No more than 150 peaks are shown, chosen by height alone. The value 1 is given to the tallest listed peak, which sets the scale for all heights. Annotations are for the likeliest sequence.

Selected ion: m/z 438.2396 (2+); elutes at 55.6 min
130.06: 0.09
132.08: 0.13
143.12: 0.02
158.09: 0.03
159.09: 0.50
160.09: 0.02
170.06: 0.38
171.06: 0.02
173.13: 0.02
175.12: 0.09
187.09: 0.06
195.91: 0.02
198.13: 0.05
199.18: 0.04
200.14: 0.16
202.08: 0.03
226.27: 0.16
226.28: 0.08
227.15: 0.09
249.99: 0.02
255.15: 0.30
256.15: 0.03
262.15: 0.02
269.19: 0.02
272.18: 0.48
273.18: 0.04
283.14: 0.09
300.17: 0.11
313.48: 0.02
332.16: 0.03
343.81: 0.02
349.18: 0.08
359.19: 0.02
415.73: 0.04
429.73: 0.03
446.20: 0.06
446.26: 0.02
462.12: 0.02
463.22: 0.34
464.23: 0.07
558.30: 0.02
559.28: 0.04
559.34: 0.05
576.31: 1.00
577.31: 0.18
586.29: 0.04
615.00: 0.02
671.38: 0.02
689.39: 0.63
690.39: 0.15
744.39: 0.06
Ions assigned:
175.12 y1+
262.15 y2+
349.18 y3+
463.22 y4+
576.31 y5+
689.39 y6+
300.17 b2+
158.09 y1-NH3+
332.16 y3-NH3+
446.20 y4-NH3+
558.30 y5-H2O+
559.28 y5-NH3+
671.38 y6-H2O+
272.18 a2+
429.73 precursor-NH3++
202.08 internal-NS
159.09 imm W
160.09 imm W 13C
273.18 a2+ 13C
464.23 y4+ 13C
577.31 y5+ 13C
690.39 y6+ 13C
Hits:
* WLINSSR | 0.99
Mods: none | Calculated monoisotopic mass: 874.4661 Da | Explained intensity: 66% | Protein match: Iron-sulfur cluster biosynthesis family (CHLRE_07g338350v5, A0A2K3DKE5) | Location: 494-500 | Taxon: Chlamydomonas reinhardtii

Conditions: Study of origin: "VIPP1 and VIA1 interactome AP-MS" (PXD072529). Organisms in this study: Synechocystis sp. PCC 6803 and Chlamydomonas reinhardtii. Experimental condition: extract: co-immunoprecipitation eluate, in-gel trypsin digest. The peptides come from proteins digested with trypsin. The data were collected using HCD fragmentation.